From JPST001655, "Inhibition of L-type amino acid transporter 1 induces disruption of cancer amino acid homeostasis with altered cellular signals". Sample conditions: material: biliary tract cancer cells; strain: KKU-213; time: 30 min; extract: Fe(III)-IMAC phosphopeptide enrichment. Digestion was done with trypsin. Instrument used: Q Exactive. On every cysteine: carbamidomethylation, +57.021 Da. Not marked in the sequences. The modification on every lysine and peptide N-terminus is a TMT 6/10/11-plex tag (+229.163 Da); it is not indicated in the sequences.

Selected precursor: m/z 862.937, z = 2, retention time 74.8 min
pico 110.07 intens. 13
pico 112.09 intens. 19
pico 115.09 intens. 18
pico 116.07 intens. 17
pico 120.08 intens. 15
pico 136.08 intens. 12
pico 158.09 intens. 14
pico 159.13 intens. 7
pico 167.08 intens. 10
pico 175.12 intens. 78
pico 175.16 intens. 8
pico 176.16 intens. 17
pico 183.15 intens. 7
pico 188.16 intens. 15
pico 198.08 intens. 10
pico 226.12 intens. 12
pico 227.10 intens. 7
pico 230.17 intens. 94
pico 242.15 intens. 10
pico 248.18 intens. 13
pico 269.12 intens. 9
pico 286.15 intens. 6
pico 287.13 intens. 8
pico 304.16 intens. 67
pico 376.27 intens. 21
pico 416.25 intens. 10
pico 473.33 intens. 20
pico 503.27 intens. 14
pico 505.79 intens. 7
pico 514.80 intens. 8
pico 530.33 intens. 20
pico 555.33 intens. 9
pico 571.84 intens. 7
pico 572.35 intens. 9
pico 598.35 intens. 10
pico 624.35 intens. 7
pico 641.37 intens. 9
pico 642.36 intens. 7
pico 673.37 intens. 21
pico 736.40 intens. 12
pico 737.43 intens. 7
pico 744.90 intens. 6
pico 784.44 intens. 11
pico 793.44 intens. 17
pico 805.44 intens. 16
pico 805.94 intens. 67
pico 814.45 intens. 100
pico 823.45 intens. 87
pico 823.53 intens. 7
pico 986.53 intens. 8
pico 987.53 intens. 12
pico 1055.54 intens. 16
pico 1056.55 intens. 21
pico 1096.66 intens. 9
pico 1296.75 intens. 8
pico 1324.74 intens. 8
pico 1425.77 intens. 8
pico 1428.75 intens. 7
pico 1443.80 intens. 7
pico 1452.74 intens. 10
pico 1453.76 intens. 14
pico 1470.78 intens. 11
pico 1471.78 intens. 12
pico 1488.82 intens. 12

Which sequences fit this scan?
1) WRS(ph)LQQLAEER, 0.99

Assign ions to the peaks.
- tag ion, 230.17
- y1, 175.12
- y2, 304.16
- y9-H3PO4 iso1, 1056.55
- Imm-R-NH3, 112.09
- y9-H3PO4, 1055.54
- y1-NH3, 158.09
- b1, 416.25
- b3-H3PO4, 641.37
- b2, 572.35
- b2-NH3, 555.33
- y2-NH3, 287.13
- y8, 986.53
- b6-H3PO4++, 505.79
- y2-H2O, 286.15

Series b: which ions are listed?
b1 and b2.

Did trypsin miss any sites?
The sequence shows 1: after R2.